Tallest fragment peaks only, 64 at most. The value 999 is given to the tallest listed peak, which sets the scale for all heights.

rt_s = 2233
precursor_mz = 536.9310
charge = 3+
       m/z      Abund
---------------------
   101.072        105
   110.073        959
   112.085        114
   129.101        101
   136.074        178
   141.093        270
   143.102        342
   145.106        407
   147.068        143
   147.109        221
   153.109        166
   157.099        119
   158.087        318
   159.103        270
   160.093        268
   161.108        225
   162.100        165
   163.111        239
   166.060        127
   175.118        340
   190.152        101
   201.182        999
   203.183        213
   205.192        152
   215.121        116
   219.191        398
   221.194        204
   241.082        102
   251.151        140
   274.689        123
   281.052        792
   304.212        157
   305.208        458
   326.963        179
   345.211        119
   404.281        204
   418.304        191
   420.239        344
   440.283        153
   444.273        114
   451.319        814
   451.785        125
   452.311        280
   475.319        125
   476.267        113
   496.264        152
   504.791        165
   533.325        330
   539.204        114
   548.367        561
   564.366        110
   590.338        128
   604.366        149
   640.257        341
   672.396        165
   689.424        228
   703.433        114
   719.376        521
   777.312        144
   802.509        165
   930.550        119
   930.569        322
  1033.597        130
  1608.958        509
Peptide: (itraq8)-LDADIHTNTC(mmts)R
Conf.: 0.99
Runners-up: n/a
Elemental formula: C58[13C]7H109N20[15N]O22S2; Share of listed intensity explained: 20%; Backbone bonds with an ion: 8 of 10; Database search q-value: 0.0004; Protein match: Selenocysteine-specific elongation factor (EEFSEC, P57772); Position in protein: 433-443; Precursor neutral mass: 1607.771 Da
Explained peaks:
imm(H) 110.073
b4 719.376
y5 640.257
y1 175.118
b2 533.325
b1 418.304
b3 604.366
y6 777.312
y4 539.204
b6-H2O++ 476.267

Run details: Derived from Homo sapiens. Conditions of this sample: strain: Calu-3; material: cells. enzyme=trypsin. The mass spectrometer used for acquisition was TripleTOF 5600.